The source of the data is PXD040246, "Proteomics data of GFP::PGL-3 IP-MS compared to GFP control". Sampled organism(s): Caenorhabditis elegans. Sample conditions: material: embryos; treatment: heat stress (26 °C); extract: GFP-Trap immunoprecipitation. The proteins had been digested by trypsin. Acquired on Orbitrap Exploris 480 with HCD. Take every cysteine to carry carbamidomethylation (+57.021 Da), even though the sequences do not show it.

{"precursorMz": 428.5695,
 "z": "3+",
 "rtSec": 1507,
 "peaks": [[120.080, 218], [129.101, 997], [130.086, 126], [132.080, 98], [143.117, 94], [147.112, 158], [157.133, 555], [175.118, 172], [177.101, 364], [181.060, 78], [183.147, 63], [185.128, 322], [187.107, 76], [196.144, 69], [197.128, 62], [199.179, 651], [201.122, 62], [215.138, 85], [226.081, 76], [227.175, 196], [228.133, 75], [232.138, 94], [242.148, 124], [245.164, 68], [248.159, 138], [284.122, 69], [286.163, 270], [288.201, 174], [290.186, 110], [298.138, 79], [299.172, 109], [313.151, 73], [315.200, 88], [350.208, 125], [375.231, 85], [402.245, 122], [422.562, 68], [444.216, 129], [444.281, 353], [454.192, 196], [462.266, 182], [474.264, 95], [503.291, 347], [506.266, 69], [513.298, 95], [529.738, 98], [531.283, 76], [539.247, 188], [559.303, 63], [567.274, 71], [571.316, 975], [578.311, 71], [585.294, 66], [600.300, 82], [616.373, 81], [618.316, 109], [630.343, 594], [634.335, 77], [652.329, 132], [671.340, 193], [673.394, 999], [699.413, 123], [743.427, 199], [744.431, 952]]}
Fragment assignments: y1 at 175.118, y2 at 288.201, y4 at 474.264, y5 at 571.316, y5^2 at 286.163, y6 at 699.413, y6^2 at 350.208, y8-H2O^2 at 462.266, b2-H2O at 226.081, b4-H2O at 454.192, b5-H2O at 567.274, parent-H2O^3 at 422.562, PGE internal at 284.122
Candidate peptides:
1) QDVEIKPGELR: very strong
Chemical formula: C55H94N16O19; Theoretical neutral mass: 1282.6881 Da; Error: -1.1 ppm; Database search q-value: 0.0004; Source protein: Intron-binding protein aquarius (emb-4, Q9U1Q7); Location: 770-780; Protein's organism: Caenorhabditis elegans